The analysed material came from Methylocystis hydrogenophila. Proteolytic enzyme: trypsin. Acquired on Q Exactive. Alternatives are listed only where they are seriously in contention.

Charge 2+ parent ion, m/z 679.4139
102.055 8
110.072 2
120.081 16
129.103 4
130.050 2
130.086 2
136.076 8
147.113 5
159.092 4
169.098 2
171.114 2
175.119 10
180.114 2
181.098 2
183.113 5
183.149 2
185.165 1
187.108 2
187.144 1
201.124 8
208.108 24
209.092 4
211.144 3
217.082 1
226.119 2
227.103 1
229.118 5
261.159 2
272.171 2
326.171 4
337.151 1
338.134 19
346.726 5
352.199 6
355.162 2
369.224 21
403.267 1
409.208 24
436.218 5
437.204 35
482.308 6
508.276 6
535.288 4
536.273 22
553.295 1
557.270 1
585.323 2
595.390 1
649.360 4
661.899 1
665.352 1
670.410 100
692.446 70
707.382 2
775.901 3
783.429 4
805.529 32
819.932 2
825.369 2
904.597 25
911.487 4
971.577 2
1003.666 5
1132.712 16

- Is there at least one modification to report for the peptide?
  The answer is no.

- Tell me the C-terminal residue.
  Arginine (R)

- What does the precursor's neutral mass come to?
  The neutral mass is 1356.813 Da, from (m/z − 1.00728) × 2.

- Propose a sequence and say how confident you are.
  * QPEVVLPILPPR, 99%

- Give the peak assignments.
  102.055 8 Imm-E
110.072 2 ?
120.081 16 ?
129.103 4 ?
130.050 2 ?
130.086 2 ?
136.076 8 ?
147.113 5 ?
159.092 4 ?
169.098 2 ?
171.114 2 ?
175.119 10 y(1)
180.114 2 ?
181.098 2 ?
183.113 5 ?
183.149 2 int. LP-CO
185.165 1 ?
187.108 2 ?
187.144 1 ?
201.124 8 int. EV-CO
208.108 24 b(2)-H2O
209.092 4 b(2)-NH3
211.144 3 int. LP
217.082 1 ?
226.119 2 b(2)
227.103 1 int. PE
229.118 5 int. EV
261.159 2 ?
272.171 2 y(2)
326.171 4 int. PEV
337.151 1 b(3)-H2O
338.134 19 b(3)-NH3
346.726 5 y(6)^2+
352.199 6 y(3)-NH3
355.162 2 b(3)
369.224 21 y(3)
403.267 1 y(7)^2+
409.208 24 ?
436.218 5 b(4)-H2O
437.204 35 b(4)-NH3
482.308 6 y(4)
508.276 6 ?
535.288 4 b(5)-H2O
536.273 22 b(5)-NH3
553.295 1 b(5)
557.270 1 ?
585.323 2 ?
595.390 1 y(5)
649.360 4 b(6)-NH3
661.899 1 ?
665.352 1 ?
670.410 100 precursor-H2O^2+
692.446 70 y(6)
707.382 2 ?
775.901 3 ?
783.429 4 ?
805.529 32 y(7)
819.932 2 ?
825.369 2 ?
904.597 25 y(8)
911.487 4 ?
971.577 2 ?
1003.666 5 y(9)
1132.712 16 y(10)